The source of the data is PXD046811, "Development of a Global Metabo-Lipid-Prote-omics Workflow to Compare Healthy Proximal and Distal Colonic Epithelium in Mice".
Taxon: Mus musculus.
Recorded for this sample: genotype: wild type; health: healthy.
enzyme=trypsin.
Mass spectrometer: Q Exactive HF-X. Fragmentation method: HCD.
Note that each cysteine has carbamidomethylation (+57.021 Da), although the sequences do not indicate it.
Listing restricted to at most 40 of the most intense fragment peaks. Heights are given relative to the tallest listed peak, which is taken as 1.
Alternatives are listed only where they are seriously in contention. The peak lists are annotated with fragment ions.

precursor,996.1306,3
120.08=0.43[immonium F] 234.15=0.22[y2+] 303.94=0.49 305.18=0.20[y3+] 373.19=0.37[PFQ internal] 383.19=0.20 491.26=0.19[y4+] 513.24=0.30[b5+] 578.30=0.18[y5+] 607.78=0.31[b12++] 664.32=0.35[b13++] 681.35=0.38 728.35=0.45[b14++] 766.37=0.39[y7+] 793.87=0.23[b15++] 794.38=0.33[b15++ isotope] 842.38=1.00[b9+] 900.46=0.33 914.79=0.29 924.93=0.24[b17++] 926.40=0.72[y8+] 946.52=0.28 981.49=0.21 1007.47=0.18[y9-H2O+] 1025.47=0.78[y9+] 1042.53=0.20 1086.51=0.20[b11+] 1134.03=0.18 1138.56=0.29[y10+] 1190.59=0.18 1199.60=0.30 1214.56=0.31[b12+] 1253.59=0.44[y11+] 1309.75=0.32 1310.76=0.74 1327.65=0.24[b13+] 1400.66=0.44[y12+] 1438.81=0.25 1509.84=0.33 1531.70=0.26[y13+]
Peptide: SRGPN(deam)GNSAPFQLQMFDIVCSTSWASK [very likely, 90%]
Monoisotopic mass: 2985.3749 Da | Backbone bonds with an ion: 16 of 26 | Organism: Mus musculus | Observed mass: 2985.370 Da